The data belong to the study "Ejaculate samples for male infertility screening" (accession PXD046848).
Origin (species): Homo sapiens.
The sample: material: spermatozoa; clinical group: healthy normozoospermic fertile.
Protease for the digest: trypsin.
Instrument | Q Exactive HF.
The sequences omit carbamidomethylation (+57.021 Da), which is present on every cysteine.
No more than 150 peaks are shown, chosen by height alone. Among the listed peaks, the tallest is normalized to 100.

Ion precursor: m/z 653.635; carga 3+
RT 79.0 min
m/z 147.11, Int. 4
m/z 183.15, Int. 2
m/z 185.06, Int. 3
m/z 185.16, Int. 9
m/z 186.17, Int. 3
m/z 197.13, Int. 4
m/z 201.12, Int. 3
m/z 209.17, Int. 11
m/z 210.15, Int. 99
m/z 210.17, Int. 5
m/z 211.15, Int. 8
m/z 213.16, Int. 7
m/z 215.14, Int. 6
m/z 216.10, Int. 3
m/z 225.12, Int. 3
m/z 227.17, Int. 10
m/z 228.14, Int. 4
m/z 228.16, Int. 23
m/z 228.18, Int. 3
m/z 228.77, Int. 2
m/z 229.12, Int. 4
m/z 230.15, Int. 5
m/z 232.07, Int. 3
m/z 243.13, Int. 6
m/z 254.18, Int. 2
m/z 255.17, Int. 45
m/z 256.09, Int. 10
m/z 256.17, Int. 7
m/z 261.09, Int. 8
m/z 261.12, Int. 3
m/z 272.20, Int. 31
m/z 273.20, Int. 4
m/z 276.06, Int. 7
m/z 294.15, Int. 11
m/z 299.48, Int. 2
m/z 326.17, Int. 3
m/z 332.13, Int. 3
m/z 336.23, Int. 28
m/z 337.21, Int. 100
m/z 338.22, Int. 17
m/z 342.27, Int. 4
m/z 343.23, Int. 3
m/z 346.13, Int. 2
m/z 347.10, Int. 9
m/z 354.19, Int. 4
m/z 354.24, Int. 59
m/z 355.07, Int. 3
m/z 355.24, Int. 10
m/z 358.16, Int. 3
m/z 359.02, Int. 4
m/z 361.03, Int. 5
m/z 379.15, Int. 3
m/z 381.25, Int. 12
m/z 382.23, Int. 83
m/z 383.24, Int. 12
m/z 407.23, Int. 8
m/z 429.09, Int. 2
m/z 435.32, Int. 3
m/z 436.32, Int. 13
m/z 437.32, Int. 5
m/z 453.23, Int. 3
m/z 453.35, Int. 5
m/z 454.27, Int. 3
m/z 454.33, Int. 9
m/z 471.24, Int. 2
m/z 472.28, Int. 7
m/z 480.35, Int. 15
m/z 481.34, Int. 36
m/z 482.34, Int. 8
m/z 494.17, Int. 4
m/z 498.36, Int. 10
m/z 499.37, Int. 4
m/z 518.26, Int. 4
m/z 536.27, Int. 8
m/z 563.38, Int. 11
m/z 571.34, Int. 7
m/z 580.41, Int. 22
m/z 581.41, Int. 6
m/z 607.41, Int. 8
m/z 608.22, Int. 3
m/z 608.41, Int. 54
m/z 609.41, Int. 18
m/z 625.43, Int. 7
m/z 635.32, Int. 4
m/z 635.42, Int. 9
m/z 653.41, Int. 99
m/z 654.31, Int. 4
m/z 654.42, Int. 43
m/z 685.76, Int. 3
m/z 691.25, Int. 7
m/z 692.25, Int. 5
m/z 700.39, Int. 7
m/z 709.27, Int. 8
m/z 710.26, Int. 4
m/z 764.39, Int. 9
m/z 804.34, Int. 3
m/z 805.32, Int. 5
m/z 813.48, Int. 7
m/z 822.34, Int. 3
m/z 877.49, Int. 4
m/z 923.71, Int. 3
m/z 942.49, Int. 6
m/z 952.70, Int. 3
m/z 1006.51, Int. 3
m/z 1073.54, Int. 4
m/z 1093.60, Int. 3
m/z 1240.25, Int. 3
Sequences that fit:
* DCAFNTLMELEVELM(+15.99)K (confidence 90%)
Molecular formula: C83H135N19O29S3 | Calculated monoisotopic mass: 1957.8835 Da | Share of listed intensity explained: 10% | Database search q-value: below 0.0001 | Source protein: Protein FAM209A (FAM209A, Q5JX71) | Location: 110-125 | Species: Homo sapiens | Residues whose order the peaks leave open: D1-C2, E9-L10, E11-V12
Labelled peaks:
147.11,y1
294.15,y2
407.23,y3
536.27,y4
764.39,y6
1006.51,y8
276.06,b2
347.10,b3
494.17,b4
608.22,b5
709.27,b6
822.34,b7
230.15,y2-CH4SO
343.23,y3-CH4SO
472.28,y4-CH4SO
518.26,y4-H2O
571.34,y5-CH4SO
700.39,y6-CH4SO
813.48,y7-CH4SO
691.25,b6-H2O
804.34,b7-H2O
805.32,b7-NH3